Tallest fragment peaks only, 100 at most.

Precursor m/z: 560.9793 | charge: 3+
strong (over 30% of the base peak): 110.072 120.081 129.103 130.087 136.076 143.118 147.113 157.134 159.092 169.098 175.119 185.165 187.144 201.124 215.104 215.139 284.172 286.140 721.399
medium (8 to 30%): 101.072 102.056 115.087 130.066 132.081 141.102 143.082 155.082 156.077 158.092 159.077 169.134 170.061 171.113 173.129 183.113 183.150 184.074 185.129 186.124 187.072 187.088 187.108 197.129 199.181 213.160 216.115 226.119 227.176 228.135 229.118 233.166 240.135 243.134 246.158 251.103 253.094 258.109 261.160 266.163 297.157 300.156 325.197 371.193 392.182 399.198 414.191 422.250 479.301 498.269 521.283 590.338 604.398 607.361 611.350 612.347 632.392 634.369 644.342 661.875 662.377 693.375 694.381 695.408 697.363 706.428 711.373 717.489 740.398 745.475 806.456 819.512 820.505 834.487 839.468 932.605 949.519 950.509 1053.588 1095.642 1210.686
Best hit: LEGGSLATIVEIVDHK (firm)
PTMs: none
Formula: C74H125N19O25
Precursor mass error: +4.0 ppm
Explained intensity: 25%
Cleavages seen: 10 of 15
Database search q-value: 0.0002
Observed mass: 1679.916 Da
Identified fragments:
102.056	E immonium
110.072	H immonium
129.103	y1-H2O
130.087	y1-NH3
147.113	y1
215.139	a2
243.134	b2
266.163	y2-H2O
284.172	y2
300.156	b3
399.198	y3
498.269	y4
611.350	y5
711.373	b8-H2O
740.398	y6
839.468	y7
1053.588	y9

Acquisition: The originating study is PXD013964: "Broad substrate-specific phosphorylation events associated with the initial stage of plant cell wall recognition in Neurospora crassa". This one is from Neurospora crassa. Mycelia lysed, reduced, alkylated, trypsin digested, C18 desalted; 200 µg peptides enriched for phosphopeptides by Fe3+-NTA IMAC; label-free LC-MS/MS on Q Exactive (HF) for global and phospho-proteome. Sample conditions: strain: FGSC 2489; genotype: wild type; medium: Vogel's salts, pre-grown on 2% sucrose; treatment: D-galacturonic acid + L-rhamnose; dose: 1 mM each; time: 2 minute. The protease here was trypsin.